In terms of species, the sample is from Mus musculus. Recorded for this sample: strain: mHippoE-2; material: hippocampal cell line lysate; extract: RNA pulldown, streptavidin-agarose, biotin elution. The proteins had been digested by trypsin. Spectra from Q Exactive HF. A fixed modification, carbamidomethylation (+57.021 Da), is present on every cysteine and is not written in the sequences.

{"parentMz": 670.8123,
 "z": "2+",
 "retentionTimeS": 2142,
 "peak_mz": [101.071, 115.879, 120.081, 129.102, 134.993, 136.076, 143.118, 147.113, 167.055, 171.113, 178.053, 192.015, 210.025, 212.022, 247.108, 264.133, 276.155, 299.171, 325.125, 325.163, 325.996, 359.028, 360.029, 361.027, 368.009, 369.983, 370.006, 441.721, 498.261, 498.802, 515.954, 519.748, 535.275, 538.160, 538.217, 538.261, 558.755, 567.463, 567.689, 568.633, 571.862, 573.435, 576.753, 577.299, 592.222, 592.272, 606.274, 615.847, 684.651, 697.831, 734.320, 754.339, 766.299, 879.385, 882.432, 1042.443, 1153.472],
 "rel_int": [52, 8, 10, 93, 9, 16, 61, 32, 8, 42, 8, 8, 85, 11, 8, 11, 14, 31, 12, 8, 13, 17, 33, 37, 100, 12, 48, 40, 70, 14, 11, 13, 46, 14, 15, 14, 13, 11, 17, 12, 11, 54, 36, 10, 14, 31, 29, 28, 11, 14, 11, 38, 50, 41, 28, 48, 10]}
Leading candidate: AVQYLCSQDEK
Assignment confidence: firm
Close rivals: nothing close
Chemical formula: C56H89N15O21S
Calculated mass: 1339.6078 Da
Mass error: +1.7 ppm
Bond coverage: 7 of 10
Source protein: Plakophilin-1 (Pkp1, P97350)
Fragment annotation:
m/z 101.071: Imm-Q
m/z 129.102: y1-H2O
m/z 136.076: Imm-Y
m/z 143.118: a2
m/z 147.113: y1
m/z 171.113: b2
m/z 276.155: y2
m/z 299.171: b3
m/z 576.753: y9-H2O²⁺
m/z 606.274: y5
m/z 766.299: y6
m/z 879.385: y7
m/z 1042.443: y8
m/z 1153.472: y9-NH3